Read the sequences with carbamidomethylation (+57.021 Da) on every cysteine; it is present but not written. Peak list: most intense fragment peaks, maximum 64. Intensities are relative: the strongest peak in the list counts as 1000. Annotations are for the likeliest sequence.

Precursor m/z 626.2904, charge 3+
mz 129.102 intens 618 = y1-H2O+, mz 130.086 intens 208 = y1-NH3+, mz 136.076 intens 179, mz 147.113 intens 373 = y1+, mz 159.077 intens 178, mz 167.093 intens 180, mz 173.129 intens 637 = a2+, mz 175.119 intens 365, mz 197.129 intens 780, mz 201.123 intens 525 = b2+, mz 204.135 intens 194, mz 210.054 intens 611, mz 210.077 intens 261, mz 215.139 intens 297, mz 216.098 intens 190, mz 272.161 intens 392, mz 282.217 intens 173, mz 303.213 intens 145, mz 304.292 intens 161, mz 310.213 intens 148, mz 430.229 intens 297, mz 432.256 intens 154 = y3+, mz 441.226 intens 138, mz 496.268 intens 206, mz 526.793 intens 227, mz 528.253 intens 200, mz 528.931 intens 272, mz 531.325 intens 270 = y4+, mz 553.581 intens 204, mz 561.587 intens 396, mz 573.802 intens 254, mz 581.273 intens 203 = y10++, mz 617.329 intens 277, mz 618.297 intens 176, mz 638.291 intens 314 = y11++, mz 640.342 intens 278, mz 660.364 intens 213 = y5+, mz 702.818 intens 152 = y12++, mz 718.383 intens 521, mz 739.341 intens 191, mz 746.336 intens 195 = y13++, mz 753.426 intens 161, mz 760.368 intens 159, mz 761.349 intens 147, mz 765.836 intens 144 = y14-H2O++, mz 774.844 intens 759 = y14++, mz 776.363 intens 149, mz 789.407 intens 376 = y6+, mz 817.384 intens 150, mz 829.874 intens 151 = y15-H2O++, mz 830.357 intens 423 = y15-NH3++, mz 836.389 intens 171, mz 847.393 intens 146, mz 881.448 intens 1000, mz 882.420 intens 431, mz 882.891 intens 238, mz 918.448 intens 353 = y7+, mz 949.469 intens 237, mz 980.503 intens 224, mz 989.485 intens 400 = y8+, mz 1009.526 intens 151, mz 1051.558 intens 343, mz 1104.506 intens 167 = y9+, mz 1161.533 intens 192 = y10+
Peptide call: LSQGSENGDAEEEVREK
ID confidence: 0.99
Theoretical neutral mass: 1875.8446 Da
Precursor mass error: +2.5 ppm
Backbone bonds with an ion: 14 of 16
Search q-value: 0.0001
Order not shown by the fragments: L1-S2, R15-E16
Looks chimeric with: TVAVYGGSDVKR/2 at m/z 626.34, with y1+ 175.12, b3+ 272.16, y2+ 303.21, y7+ 718.38, y8+ 881.45, y10+ 1051.56

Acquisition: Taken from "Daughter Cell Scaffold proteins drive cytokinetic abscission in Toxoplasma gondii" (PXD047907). This sample is of Toxoplasma gondii GT1 origin. Tachyzoite lysates immunoprecipitated with anti-HA (Protein A beads); inputs urea/trypsin digested, IPs digested with iST kit (Trypsin/LysC); nanoLC C18 90 min gradient on Q Exactive HF, DDA top20 HCD. Recorded for this sample: material: tachyzoites. Proteins were cut into peptides with trypsin.